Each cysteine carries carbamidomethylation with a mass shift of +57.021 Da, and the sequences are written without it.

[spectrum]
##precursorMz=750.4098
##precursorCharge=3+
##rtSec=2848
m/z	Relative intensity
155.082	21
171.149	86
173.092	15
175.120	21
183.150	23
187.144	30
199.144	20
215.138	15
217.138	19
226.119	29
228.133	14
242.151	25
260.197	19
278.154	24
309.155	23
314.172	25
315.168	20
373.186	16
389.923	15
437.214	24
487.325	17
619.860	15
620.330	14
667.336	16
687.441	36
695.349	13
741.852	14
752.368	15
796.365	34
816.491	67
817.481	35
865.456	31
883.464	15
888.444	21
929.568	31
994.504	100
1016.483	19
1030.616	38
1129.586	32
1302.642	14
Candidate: VVDIMHGLEPQTIESINLLK - near certain
Share of listed intensity explained: 61%
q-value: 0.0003
Protein: Eukaryotic translation initiation factor 5B (EIF5B, O60841)
Location: 726-745
Organism: Homo sapiens
Order not shown by the fragments: I4-H6, G7-L8, P10-Q11, S15-I16, L19-K20
What each peak is:
994.504,b9
171.149,a2
816.491,y7
1030.616,y9
687.441,y6
865.456,b8
929.568,y8
187.144,y3 2+
226.119,internal-PQ
314.172,b3
437.214,internal-HGLE
199.144,b2
315.168,internal-SIN
260.197,y2
487.325,y4
215.138,internal-TI
619.860,y11-NH3 2+
1302.642,b12-H2O
228.133,internal-IN
695.349,b6

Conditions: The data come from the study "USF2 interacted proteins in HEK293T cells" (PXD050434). The sample comes from Homo sapiens. The sample: strain: HEK293T; material: cells; genotype: overexpression of GFP-USF2; treatment: GFP-Trap pull-down (bait GFP-USF2); extract: GFP-Trap eluate. The protease here was trypsin. Fragmentation by HCD; spectra measured on Orbitrap Exploris 240.